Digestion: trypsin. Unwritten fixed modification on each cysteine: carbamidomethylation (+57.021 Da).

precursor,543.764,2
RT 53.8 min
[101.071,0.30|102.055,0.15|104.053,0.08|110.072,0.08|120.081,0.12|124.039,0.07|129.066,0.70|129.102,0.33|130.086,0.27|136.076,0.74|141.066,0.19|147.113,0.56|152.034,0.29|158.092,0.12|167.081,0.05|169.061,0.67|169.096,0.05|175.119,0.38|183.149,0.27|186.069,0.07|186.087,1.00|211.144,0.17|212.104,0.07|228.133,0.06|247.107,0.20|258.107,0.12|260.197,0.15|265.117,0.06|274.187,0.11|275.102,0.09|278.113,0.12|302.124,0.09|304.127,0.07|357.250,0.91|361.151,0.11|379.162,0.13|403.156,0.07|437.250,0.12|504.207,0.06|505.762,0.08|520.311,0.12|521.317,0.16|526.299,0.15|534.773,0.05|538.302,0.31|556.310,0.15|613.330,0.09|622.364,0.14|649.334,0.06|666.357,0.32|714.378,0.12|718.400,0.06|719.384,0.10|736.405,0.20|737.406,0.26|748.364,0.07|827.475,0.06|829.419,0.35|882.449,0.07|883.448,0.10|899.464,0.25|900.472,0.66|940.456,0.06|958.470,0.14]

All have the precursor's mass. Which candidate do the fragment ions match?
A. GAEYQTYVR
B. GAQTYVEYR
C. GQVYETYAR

The answer is A. Matching the b and y ions to the spectrum gives 9 for A, 3 for B and 2 for C.

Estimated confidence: firm, 99%
Labelled peaks: {"175.119": "y1", "274.187": "y2", "437.250": "y3", "538.302": "y4", "666.357": "y5", "829.419": "y6", "958.470": "y7", "129.066": "b2", "258.107": "b3", "158.092": "y1-NH3", "649.334": "y5-NH3", "940.456": "y7-H2O", "101.071": "a2", "102.055": "E immonium", "136.076": "Y immonium"}